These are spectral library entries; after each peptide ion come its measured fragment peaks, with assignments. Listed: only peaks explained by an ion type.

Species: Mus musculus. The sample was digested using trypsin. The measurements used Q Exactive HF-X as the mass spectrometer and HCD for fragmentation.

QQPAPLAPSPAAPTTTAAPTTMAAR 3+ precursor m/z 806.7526
169.097 149 internal PA
171.112 77 internal PT-CO
175.120 59 y1+
185.092 99 internal PS
199.108 84 internal PT
239.113 70 b2-H2O+
240.134 142 internal PAA
256.129 56 internal APS
257.124 179 b2+
264.134 60 internal PSP-H2O
282.144 172 internal PSP
282.181 110 internal APL
337.149 137 b3-NH3+
353.179 156 internal APSP
374.195 71 y7++
379.237 76 internal PAPL
407.204 71 b4-H2O+
408.188 99 b4-NH3+
424.217 137 internal PSPAA
450.269 157 internal PAPLA
618.323 89 b6-NH3+
645.325 91 y13++
688.373 133 b7-H2O+
689.358 94 b7-NH3+
706.387 365 b7+
730.349 55 y7-NH3+
747.379 999 y7+
764.885 58 y16++
801.393 52 y8-NH3+
818.419 525 y8+
872.454 95 b9-H2O+
889.452 381 y9+
890.467 274 b9+
990.500 296 y10+
1091.552 194 y11+
1129.598 290 b12+
1192.590 68 y12+
1271.634 55 y13-H2O+
1272.638 60 y13-NH3+
1289.653 727 y13+
1360.688 62 y14+
Match confidence: almost certain, 99%

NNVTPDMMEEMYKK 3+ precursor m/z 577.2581
129.102 481 y1-H2O+
130.087 139 y1-NH3+
136.076 126 imm(Y)
147.113 231 y1+
173.129 102 internal VT-CO
185.092 152 internal PD-CO
186.123 121 internal NV-CO
201.098 80 a2+
201.123 138 internal VT
212.066 381 b2-NH3+
213.087 432 internal PD
214.118 69 internal NV
229.093 530 b2+
275.208 199 y2+
292.167 143 internal YK
311.134 121 b3-NH3+
314.133 110 internal TPD
328.162 232 b3+
344.128 219 internal PDM
390.132 84 internal MEE
405.197 61 y6-H2O++
412.182 126 b4-NH3+
429.208 79 b4+
438.271 157 y3+
475.167 76 internal PDMM
545.244 93 y8++
569.315 157 y4+
602.756 64 y9++
604.208 80 internal PDMME
642.272 96 y10-H2O++
651.282 999 y10++
692.795 88 y11-H2O++
701.806 342 y11++
733.248 93 internal PDMMEE
809.380 98 y6-H2O+
827.396 389 y6+
958.437 349 y7+
1089.472 304 y8+
1204.501 272 y9+
1301.555 268 y10+
Match confidence: almost certain, 99%